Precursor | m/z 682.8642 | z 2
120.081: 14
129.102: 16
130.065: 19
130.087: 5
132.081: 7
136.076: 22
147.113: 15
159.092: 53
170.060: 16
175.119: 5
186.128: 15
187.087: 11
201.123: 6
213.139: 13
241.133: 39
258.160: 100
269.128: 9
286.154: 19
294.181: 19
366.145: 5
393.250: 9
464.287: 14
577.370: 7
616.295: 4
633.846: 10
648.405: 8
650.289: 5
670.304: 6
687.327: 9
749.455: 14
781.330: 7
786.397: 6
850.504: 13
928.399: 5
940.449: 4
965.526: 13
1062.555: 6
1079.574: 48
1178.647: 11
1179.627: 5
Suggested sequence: WVNDTTALAVFK
Confidence in the match: 0.99
Lower-ranked matches: -
Modified residues: none; Intensity explained: 63%; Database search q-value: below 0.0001; Neutral mass: 1363.714 Da
Labelled peaks: a2 = 258.16, imm. W = 159.09, y10 = 1079.57, b2 = 286.15, y2 = 294.18, y1-H2O = 129.10, y1 = 147.11, y4 = 464.29, y7 = 749.46, imm. F = 120.08, y8 = 850.50, y9 = 965.53, y11 = 1178.65, y3 = 393.25, y6 = 648.41, y5 = 577.37, y10-NH3 = 1062.56, y1-NH3 = 130.09

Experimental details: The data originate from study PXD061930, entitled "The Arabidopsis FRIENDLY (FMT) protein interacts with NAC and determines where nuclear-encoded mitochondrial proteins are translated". Taxonomy: Arabidopsis thaliana. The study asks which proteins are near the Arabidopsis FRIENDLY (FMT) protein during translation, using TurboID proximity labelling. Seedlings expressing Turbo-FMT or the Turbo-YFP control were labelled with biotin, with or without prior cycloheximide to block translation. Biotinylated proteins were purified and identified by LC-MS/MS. Digestion of the proteins employed trypsin. Note that the instrument was Q Exactive Plus.